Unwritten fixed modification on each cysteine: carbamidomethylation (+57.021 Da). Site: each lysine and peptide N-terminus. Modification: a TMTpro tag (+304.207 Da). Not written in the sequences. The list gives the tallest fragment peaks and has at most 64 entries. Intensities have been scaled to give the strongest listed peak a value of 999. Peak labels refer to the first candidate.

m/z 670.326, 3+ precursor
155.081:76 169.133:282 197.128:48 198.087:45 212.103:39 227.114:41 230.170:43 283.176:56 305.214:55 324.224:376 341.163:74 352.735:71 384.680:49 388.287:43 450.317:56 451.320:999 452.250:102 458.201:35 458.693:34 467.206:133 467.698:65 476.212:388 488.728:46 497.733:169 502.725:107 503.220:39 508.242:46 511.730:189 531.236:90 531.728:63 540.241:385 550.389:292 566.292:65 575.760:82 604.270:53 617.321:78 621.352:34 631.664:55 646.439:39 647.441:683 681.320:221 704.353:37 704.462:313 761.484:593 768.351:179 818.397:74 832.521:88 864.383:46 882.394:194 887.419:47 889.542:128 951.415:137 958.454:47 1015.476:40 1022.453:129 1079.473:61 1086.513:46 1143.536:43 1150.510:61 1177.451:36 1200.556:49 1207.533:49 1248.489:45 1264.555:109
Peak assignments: 451.32 y1, 647.44 y3, 761.48 y5, 324.22 y3++, 704.46 y4, 550.39 y2, 169.13 internal PV-CO, 681.32 b3, 882.39 b5, 768.35 b4, 951.42 b6-H3PO4, 1022.45 b7-H3PO4, 889.54 y7, 1264.56 b11-H3PO4, 452.25 b1, 832.52 y6, 617.32 b3-CH4SO, 155.08 internal GP, 818.40 b5-CH4SO, 352.74 y4++, 566.29 b2, 1150.51 b9-H3PO4, 1079.47 b8-H3PO4, 305.21 cleaved tag, 1207.53 b10-H3PO4, 197.13 internal PV, 864.38 b5-H2O, 1248.49 b9, 212.10 internal GGP, 704.35 b4-CH4SO, 1177.45 b8
Leading candidate: M[Oxidation]NDSNS[Phospho]AGAGGPVK
Reliability: almost certain, 99%
Molecular formula: C67[13C]14H136N19[15N]4O31PS
Calculated monoisotopic mass: 2007.9582 Da
Share of listed intensity explained: 67%
Cleavages seen: 12 of 13
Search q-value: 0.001
Source protein: Ras-related protein Rab-8B (RAB8B, Q92930)
Location: 177-190
Residues the ladder does not order: S6-A7

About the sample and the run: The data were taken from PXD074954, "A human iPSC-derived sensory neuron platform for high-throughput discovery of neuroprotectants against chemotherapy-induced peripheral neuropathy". The sample originates from Homo sapiens. Recorded for this sample: run type: fraction series; extract: Fe-NTA phosphopeptide enrichment; fraction: 20. The protease used was trypsin. The instrument was Orbitrap Ascend, and the fragmentation method was HCD.